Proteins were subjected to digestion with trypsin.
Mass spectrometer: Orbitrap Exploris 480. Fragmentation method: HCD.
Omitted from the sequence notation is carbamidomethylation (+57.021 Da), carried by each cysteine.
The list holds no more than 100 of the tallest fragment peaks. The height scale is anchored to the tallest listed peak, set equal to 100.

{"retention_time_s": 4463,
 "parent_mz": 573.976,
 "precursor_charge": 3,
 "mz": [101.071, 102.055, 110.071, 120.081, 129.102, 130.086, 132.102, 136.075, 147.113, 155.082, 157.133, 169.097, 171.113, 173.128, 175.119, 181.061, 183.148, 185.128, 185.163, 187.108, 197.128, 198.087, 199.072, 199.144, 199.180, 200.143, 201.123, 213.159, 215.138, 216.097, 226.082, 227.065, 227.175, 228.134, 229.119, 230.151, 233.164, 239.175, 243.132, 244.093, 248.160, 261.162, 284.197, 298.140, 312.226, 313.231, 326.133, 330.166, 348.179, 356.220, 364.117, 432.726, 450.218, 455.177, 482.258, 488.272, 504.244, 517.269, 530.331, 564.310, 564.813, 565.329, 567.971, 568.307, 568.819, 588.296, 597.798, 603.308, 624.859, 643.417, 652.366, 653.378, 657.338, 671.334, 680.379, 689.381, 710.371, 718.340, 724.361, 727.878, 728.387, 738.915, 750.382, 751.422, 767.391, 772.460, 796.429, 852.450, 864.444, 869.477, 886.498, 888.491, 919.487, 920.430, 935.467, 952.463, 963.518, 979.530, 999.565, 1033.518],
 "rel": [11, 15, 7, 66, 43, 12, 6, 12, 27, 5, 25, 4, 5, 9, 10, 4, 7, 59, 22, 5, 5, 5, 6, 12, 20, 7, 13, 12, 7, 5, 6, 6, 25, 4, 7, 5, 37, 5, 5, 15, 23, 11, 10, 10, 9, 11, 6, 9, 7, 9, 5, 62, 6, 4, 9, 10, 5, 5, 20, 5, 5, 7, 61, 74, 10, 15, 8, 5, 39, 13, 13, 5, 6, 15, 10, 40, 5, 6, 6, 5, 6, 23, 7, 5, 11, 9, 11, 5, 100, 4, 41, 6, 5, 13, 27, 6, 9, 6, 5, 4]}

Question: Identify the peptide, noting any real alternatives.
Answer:
1. QDVEIRPMVSGFITK | confident, 99%

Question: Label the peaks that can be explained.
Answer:
101.07  a1
102.06  E immonium
120.08  F immonium
129.10  y1-H2O
130.09  y1-NH3
147.11  y1
216.10  a2
226.08  b2-H2O
227.07  b2-NH3
230.15  y2-H2O
244.09  b2
248.16  y2
326.13  b3-NH3
455.18  b4-NH3
565.33  y5
567.97  parent-H2O³⁺
568.31  parent-H2O³⁺+i
597.80  b11-H2O²⁺
624.86  y11²⁺
652.37  y6
671.33  b12-H2O²⁺
680.38  y12-H2O²⁺
689.38  y12²⁺
724.36  b6-NH3
727.88  b13-H2O²⁺
738.92  y13²⁺
796.43  y14²⁺
952.46  b8-NH3
979.53  y9
Likely interfering peptide: ALVPGFISTDK, 2+, precursor 574.32. Ions: b2 185.13, b3 284.20, y4 450.22, y6 710.37, y7 767.39, y8 864.44, b9 886.50, y9 963.52